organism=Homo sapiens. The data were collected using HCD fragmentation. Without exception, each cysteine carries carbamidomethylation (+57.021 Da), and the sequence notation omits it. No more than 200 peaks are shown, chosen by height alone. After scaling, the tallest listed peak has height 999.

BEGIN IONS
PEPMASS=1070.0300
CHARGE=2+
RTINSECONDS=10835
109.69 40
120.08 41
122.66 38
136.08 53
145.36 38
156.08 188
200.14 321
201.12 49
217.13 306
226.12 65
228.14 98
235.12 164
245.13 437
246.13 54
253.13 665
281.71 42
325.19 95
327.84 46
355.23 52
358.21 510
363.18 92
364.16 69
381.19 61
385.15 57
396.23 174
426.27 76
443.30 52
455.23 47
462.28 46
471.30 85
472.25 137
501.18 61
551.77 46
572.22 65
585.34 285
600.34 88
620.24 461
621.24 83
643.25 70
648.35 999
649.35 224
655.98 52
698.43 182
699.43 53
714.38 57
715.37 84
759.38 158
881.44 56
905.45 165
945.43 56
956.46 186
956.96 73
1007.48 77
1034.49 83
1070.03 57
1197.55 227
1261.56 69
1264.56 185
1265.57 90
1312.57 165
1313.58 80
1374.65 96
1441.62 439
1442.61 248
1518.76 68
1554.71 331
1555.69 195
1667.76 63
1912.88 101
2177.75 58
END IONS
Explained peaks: 120.08 = Imm-F; 136.08 = Imm-Y; 156.08 = y1; 200.14 = a2; 217.13 = int(PF-CO); 226.12 = int(QP); 228.14 = b2; 235.12 = y2-H2O; 245.13 = int(PF); 246.13 = int(PF) isotope; 253.13 = y2; 325.19 = b3; 358.21 = int(LPF); 363.18 = y3-H2O; 364.16 = y3-NH3; 381.19 = y3; 396.23 = int(QPGL); 455.23 = b4-NH3; 471.30 = int(LPFL); 472.25 = b4; 585.34 = b5; 600.34 = int(PFLIE); 648.35 = y6; 649.35 = y6 isotope; 698.43 = b6; 699.43 = b6 isotope; 715.37 = int(PFLIED); 759.38 = y7-NH3; 905.45 = y8; 956.46 = y16 2+; 956.96 = y16 2+ isotope; 1034.49 = y9; 1070.03 = precursor 2+; 1197.55 = y10; 1312.57 = y11; 1313.58 = y11 isotope; 1441.62 = y12; 1442.61 = y12 isotope; 1554.71 = y13
Sequence: NLPFLIEDYEEQPGLQPH
How sure: high
Mods: none
Precursor error: +6.3 ppm
Intensity explained: 75%
From protein: Tetratricopeptide repeat protein 13 (TTC13, Q8NBP0)
Observed mass: 2138.045 Da
Order not shown by the fragments: N1-L2, E11-Q12, P13-L15